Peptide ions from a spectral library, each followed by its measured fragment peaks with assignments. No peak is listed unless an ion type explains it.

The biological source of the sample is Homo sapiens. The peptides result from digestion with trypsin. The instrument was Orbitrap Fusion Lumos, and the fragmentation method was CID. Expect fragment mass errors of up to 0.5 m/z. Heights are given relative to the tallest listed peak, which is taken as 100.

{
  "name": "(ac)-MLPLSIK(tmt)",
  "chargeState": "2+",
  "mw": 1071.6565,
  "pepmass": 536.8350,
  "Mz": [287.1, 376.3, 377.2, 384.8, 393.8, 450.4, 489.3, 497.3, 527.9, 576.4, 584.3, 679.4, 680.4, 697.4, 698.4, 786.6],
  "I": [4, 37, 1, 3, 100, 18, 11, 7, 9, 8, 8, 24, 2, 12, 1, 13],
  "assignment": ["b2+", "y1+", "y1+ 13C", "y5-H2O++", "y5++", "y6++", "y2+", "b4+", "precursor-H2O++", "y3+", "b5+", "b6-H2O+", "b6-H2O+ 13C", "b6+", "b6+ 13C", "y5+"]
}
Probability: 99%

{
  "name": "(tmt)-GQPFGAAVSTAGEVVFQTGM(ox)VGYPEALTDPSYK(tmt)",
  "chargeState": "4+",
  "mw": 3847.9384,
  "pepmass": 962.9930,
  "Mz": [362.3, 376.4, 415.3, 609.4, 675.5, 723.4, 724.4, 751.4, 757.0, 785.5, 787.4, 801.1, 838.4, 839.4, 858.5, 874.8, 939.5, 988.9, 1008.6, 1044.3, 1051.7, 1052.6, 1091.2, 1140.8, 1169.3, 1216.6, 1217.6, 1241.8, 1250.9, 1349.6, 1600.9, 1601.9],
  "I": [8, 7, 6, 9, 37, 100, 32, 14, 6, 9, 7, 25, 55, 22, 20, 14, 46, 16, 13, 7, 7, 10, 23, 49, 36, 7, 7, 20, 100, 12, 12, 8],
  "assignment": ["y4++", "y1+", "b2+", "y3-NH3+", "y10++", "y4+", "y4+ 13C", "b14++", "y11++", "y12++", "b6+", "b15++", "y5+", "y5+ 13C", "b7+", "b16++", "y6+", "b18++", "b19-H2O++", "b9+", "y17++", "y7+", "b20++", "b21++", "b22++", "b11+", "b11+ 13C", "b23-H2O++", "b23++", "y10+", "b15+", "b15+ 13C"]
}
Probability: 99%

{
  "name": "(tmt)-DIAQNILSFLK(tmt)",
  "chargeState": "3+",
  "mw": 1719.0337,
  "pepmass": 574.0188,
  "Mz": [376.3, 377.3, 386.2, 418.8, 443.0, 475.3, 489.4, 490.4, 499.5, 501.4, 529.3, 534.1, 542.8, 607.3, 616.5, 636.5, 637.5, 673.2, 723.5, 724.4, 771.5, 836.5, 837.5, 884.5, 1066.7],
  "I": [67, 10, 5, 4, 36, 6, 53, 14, 43, 5, 5, 24, 20, 63, 26, 11, 6, 100, 17, 8, 5, 8, 4, 5, 6],
  "assignment": ["y1+", "y1+ 13C", "b5++", "y5++", "b6++", "y6++", "y2+", "y2+ 13C", "b7++", "a3+", "b3+", "b8-H2O++", "b8++", "b9-H2O++", "b9++", "y3+", "y3+ 13C", "b10++", "y4+", "y4+ 13C", "b5+", "y5+", "y5+ 13C", "b6+", "b8-H2O+"]
}
Probability: 99%